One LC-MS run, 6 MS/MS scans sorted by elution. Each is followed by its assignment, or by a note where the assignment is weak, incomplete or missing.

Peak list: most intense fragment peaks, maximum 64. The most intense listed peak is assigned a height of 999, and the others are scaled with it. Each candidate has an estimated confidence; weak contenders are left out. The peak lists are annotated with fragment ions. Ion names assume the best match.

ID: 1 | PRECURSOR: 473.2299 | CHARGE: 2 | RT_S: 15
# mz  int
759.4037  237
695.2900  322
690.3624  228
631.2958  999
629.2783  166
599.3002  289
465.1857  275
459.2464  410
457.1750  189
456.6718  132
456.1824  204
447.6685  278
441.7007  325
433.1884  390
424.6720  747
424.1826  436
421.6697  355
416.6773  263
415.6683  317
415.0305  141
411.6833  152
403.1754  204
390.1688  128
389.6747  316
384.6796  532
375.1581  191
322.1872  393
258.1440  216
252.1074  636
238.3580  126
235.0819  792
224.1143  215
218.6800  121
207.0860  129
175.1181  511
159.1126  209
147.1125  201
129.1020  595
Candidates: no reliable match
Neutral mass: 944.445 Da

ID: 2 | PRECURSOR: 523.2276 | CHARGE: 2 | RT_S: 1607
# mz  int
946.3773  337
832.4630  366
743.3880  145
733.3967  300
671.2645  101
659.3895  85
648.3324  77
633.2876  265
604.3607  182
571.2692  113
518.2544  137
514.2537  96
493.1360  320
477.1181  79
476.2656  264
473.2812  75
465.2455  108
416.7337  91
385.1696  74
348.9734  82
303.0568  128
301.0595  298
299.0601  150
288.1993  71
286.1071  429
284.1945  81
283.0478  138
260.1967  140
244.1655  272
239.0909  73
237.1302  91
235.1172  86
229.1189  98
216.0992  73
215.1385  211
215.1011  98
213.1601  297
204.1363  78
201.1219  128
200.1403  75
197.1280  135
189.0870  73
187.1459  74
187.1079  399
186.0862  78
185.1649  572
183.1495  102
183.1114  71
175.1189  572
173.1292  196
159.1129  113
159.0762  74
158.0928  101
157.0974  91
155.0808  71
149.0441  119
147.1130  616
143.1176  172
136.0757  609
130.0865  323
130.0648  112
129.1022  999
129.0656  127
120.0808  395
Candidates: unknown
Neutral mass: 1044.441 Da

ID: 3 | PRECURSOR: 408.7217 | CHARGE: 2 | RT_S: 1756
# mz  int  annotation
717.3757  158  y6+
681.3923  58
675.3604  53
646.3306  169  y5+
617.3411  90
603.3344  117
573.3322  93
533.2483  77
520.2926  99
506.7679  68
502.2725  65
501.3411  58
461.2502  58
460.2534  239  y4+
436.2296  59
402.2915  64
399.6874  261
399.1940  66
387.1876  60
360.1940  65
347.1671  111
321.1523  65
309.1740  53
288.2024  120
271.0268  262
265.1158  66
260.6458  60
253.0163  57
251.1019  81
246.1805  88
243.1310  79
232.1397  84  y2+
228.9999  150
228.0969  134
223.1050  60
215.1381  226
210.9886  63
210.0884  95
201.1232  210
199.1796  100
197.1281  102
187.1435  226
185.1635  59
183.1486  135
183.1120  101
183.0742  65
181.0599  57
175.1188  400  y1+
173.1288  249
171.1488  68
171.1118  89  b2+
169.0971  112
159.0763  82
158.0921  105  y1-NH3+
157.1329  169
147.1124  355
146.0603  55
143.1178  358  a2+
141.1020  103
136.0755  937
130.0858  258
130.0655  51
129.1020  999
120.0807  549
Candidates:
- VAWEVGR - 0.65
Neutral mass: 815.429 Da

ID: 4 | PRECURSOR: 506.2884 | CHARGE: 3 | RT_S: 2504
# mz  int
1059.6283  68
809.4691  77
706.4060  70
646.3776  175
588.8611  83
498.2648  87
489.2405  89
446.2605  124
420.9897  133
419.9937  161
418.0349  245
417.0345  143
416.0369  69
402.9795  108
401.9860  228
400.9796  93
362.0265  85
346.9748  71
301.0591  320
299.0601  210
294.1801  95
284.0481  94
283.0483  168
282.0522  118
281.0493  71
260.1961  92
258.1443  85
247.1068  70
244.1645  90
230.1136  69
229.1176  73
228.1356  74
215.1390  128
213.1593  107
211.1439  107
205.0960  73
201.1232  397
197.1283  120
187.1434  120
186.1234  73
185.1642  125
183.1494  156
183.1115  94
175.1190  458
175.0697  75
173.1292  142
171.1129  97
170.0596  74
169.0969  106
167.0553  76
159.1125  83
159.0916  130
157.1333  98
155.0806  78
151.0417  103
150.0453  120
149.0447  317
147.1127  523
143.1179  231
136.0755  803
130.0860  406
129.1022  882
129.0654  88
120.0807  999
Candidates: unassigned
Neutral mass: 1515.843 Da

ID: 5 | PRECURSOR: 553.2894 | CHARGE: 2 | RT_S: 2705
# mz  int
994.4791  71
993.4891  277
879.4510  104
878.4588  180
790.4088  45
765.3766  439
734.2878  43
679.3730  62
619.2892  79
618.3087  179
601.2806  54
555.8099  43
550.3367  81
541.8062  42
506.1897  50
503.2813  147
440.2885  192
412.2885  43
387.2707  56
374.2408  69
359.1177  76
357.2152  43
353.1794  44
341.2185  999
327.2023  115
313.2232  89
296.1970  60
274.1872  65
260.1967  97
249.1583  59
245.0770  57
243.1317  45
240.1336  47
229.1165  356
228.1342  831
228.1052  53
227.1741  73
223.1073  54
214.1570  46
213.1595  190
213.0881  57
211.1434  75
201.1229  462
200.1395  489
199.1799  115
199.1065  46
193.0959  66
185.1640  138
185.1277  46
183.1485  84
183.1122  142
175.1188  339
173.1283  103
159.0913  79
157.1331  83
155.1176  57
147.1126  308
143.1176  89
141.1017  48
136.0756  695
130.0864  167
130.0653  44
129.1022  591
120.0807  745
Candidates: no peptide assigned
Neutral mass: 1104.564 Da

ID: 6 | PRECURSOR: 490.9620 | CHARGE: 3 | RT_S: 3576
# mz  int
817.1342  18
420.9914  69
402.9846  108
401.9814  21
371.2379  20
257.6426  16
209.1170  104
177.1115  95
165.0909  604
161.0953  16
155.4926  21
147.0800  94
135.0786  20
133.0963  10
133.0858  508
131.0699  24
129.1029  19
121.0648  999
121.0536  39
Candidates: unassigned
Neutral mass: 1469.864 Da

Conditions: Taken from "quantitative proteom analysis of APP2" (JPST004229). The sample was taken from Arabidopsis thaliana. Protein cleavage by trypsin. Precursors were fragmented using HCD; instrument: Orbitrap Exploris 480.